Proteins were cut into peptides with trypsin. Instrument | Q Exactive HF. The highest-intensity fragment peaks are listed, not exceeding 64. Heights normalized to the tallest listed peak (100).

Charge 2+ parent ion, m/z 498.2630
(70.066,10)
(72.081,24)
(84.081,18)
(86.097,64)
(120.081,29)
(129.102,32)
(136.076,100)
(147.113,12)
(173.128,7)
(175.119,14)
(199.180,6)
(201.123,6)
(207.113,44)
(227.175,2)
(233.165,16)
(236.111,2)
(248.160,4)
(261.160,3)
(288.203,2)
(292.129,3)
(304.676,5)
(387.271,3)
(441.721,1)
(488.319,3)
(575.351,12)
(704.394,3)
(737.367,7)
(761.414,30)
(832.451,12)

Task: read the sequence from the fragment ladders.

The precursor, m/z 498.2630 with charge state 2+, has neutral mass 994.511 Da.

y ladder, starting at 19.018 for water plus a proton, read from the C-terminus:
y1 175.119: +156.101 = R
y2 288.203: +113.084 = L/I
y3 387.271: +99.068 = V
y4 488.319: +101.048 = T
y5 575.351: +87.032 = S
y6 704.394: +129.043 = a mass that would fit E
y7 761.414: +57.020 = G
y8 832.451: +71.037 = A
From the last y ion to the intact peptide (MH+): 163.07 = Y

The steps fix YAG{129.043}STVLR, where a mass stands for residues that they leave open. Leu and Ile weigh the same, so both are written L.

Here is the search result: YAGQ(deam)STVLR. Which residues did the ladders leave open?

The gap of 129.043 is Q(deam), calculated 129.043.
The whole peptide comes to 994.508 Da, against 994.511 measured.

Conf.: 99%
Matched peaks:
imm V	72.08
imm L/I	86.10
imm Y	136.08
internal TV-CO	173.13
y1	175.12
internal TV	201.12
a2	207.11
y2	288.20
b3	292.13
y3	387.27
y4	488.32
y5	575.35
y6	704.39
y7	761.41
y8	832.45